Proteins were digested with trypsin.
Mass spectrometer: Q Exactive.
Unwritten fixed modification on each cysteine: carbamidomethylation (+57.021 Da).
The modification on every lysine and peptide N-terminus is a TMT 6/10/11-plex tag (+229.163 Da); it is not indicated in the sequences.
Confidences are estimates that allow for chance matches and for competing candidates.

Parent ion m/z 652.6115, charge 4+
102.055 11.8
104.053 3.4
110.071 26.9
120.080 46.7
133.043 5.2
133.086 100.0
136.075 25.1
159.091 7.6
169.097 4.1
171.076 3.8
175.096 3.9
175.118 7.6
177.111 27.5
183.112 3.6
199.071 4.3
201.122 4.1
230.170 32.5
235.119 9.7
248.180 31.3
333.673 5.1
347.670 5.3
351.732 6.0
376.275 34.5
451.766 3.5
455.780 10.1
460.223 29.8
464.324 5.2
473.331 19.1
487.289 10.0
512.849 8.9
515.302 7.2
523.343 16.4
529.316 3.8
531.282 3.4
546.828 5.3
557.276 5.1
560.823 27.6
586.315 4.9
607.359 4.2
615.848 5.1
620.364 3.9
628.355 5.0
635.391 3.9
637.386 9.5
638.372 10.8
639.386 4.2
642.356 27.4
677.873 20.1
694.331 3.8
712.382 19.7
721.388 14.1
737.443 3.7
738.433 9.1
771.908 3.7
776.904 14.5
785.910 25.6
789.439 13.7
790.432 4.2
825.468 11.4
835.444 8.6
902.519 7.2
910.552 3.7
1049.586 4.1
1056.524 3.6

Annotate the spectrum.
376.275 [y1 +K], 523.343 [y2 +F], 637.386 [y3 +N], 738.433 [y4 +T], 825.468 [y5 +S], 351.732 [b2^2+ +KD], 451.766 [b4^2+ +AE], 487.289 [b5^2+ +A], 560.823 [b6^2+ +F], 642.356 [b7^2+ +Y], 677.873 [b8^2+ +A], 721.388 [b9^2+ +S], 785.910 [b10^2+ +E], 835.444 [b11^2+ +V], 620.364 [y3-NH3], 712.382 [b9-H2O^2+], 776.904 [b10-H2O^2+], 183.112 [internal LS-H2O], 201.122 [internal LS], 102.055 [imm E], 120.080 [imm F], 136.075 [imm Y], 230.170 [tag ion]

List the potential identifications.
KDAEAFYASEVLSTNFK [almost certain]

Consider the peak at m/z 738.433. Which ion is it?
m/z 738.433 corresponds to y4, i.e. the last 4 residues (TNFK), charge 1+.

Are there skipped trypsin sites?
1 missed, following K1.

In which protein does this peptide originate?
Serpin A3-7 (SERPINA3-7, A2I7N3), residues 152 to 168 (shared; other genes: 2).

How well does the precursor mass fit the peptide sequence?
We calculate m/z 652.6123, so the error is -1.2 ppm.